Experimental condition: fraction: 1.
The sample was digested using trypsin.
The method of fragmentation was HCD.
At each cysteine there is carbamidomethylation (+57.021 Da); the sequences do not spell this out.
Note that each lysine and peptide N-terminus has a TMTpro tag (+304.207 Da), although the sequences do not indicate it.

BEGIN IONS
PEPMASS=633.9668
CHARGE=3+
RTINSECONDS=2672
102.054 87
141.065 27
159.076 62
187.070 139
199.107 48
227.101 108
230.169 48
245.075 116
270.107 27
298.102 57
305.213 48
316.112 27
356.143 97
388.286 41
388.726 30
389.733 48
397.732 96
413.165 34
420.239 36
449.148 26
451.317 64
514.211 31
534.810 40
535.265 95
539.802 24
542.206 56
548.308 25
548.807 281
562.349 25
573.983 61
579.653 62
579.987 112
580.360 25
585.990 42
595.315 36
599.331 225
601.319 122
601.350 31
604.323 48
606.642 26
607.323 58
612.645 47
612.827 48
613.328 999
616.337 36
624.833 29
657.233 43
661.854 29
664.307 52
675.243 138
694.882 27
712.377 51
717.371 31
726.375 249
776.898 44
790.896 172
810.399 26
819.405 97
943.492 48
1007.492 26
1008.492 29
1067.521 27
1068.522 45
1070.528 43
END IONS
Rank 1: DDEKEPEEGED
Chance of being right: 0.99
Close rivals: nothing close
Calculated mass: 1898.8878 Da; Error: -4.9 ppm; Intensity explained: 65%; Cleavages seen: 9 of 10; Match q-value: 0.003; Measured neutral mass: 1898.879 Da
What each peak is:
  102.054 immonium E
  159.076 internal EG-CO
  187.070 internal EG
  199.107 internal EP-CO
  227.101 internal EP
  245.075 y2-H2O
  298.102 internal EEG-H2O
  305.213 intact tag
  316.112 internal EEG
  356.143 internal EPE
  413.165 internal PEEG
  420.239 b1
  449.148 y4
  535.265 b2
  539.802 b4-H2O²⁺
  542.206 internal PEEGE
  548.807 b4²⁺
  562.349 internal EK
  604.323 b5-H2O²⁺
  613.328 b5²⁺
  657.233 y6-H2O
  661.854 b6²⁺
  664.307 b3
  675.243 y6
  717.371 b7-H2O²⁺
  726.375 b7²⁺
  790.896 b8²⁺
  810.399 b9-H2O²⁺
  819.405 b9²⁺